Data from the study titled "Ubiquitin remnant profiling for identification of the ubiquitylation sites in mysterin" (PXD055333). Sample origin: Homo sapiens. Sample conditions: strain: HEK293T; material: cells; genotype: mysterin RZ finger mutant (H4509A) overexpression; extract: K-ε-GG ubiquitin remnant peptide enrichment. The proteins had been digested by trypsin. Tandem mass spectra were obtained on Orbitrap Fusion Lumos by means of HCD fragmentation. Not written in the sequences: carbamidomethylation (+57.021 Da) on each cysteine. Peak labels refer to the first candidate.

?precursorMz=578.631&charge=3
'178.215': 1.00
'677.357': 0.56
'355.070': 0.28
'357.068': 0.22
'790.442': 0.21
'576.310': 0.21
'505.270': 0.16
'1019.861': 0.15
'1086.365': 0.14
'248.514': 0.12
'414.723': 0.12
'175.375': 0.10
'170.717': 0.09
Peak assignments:
y4 505.270
y5 576.310
y6 677.357
y7 790.442
Candidates, best first:
- QTK(gg)EQSQLTATQTR (fairly confident, 90%)
Share of listed intensity explained: 34%
Stretches of unproven order: Q1-Q7, T11-R14